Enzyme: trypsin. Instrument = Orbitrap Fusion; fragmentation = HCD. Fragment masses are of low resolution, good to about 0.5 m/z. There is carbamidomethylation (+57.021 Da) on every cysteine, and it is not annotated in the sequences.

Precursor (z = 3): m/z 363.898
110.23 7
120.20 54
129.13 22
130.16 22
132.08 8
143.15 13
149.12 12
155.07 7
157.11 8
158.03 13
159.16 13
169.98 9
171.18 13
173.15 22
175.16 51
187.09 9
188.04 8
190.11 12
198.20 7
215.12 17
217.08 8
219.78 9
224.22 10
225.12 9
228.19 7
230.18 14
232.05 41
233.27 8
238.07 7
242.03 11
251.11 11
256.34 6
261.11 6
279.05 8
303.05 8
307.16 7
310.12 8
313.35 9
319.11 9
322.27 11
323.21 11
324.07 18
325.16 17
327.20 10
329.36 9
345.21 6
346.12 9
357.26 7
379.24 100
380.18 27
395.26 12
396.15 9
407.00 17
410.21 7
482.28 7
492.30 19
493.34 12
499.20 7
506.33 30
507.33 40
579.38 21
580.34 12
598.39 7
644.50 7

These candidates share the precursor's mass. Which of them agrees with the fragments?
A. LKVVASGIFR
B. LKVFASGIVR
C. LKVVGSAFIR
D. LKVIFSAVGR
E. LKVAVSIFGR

E = LKVAVSIFGR. A count of matched b and y ions gives 8 for A, 4 for B, 4 for C, 7 for D and 10 for E.

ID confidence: 98%
Identified fragments:
120.20 → imm. F
157.11 → y1-H2O+
171.18 → b3++
175.16 → y1+
215.12 → y2-NH3+
224.22 → b2-H2O+
232.05 → y2+
256.34 → b5++
379.24 → y3+
380.18 → y3+ 13C
395.26 → b4-NH3+
492.30 → y4+
579.38 → y5+
598.39 → b6+